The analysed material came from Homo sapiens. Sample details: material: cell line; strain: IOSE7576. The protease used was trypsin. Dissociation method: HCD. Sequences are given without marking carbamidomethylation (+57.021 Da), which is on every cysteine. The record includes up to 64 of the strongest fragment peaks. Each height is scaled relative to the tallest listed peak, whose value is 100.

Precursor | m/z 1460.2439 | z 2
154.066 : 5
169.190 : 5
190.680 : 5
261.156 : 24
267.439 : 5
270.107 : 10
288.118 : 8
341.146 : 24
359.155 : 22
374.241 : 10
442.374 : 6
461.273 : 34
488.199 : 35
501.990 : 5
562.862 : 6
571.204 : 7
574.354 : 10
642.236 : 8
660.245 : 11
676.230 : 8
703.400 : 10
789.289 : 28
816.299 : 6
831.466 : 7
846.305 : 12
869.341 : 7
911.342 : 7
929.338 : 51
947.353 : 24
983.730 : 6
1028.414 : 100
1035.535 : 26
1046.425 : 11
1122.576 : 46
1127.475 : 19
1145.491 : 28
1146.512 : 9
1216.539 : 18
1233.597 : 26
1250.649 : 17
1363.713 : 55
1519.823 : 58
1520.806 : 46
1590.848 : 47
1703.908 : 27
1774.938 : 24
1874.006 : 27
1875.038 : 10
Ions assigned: y2 261.156 | b3-H2O 270.107 | b3 288.118 | b4-H2O 341.146 | b4 359.155 | y3 374.241 | y4 461.273 | b5 488.199 | y5 574.354 | b7-H2O 642.236 | b7 660.245 | y6 703.400 | b8 789.289 | y7 831.466 | b9 846.305 | b10-H2O 929.338 | b10 947.353 | b11-H2O 1028.414 | y9 1035.535 | b11 1046.425 | y10 1122.576 | b12-H2O 1127.475 | b12 1145.491 | b13 1216.539 | y11-NH3 1233.597 | y11 1250.649 | y12 1363.713 | y14 1519.823 | y15 1590.848 | y16 1703.908 | y17 1774.938 | y18 1874.006
Matches:
1. [Acetyl]-ASSAEGDEGTVVALAGVLQSGFQELSLNK: 0.99
Molecular formula: C125H203N33O47
Cleavages seen: 22 of 28
Protein match: Lysophospholipid acyltransferase 5 (LPCAT3, Q6P1A2)
Protein positions: 2-30
Taxon: Homo sapiens
Precursor neutral mass: 2918.473 Da